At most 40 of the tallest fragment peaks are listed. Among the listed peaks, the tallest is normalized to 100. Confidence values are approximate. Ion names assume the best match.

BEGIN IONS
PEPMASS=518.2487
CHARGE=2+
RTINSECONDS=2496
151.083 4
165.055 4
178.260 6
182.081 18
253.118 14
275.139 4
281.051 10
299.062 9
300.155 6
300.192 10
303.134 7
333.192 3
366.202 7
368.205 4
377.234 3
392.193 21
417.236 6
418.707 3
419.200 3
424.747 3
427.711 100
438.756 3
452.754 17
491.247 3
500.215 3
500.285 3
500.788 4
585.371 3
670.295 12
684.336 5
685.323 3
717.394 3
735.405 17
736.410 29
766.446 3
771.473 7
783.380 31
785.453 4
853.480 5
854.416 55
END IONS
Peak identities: 182.081 = y1, 253.118 = y2, 366.202 = y3, 392.193 = b7^2, 418.707 = b8-H2O^2, 419.200 = b8-NH3^2, 427.711 = b8^2, 670.295 = b6, 783.380 = b7, 854.416 = b8
First choice: HNSPAYLAY, 90%
Formula: C48H66N12O14
Calculated mass: 1034.4821 Da
Error: +0.7 ppm
Share of listed intensity explained: 59%
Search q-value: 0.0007
Protein match: SWI/SNF-related matrix-associated actin-dependent regulator of chromatin subfamily E member 1 (SMARCE1, Q969G3)
Location: 134-142
Order not shown by the fragments: H1-Y6

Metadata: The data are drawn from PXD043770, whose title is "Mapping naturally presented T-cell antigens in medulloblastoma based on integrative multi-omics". The sample originates from Homo sapiens. Sample conditions: material: brain tumor tissue; clinical group: medulloblastoma; extract: HLA class I immunoprecipitation (W6/32). The peptides went into the measurement without being digested by a protease. Mass spectrometer: Orbitrap Fusion Lumos. Fragmentation method: CID.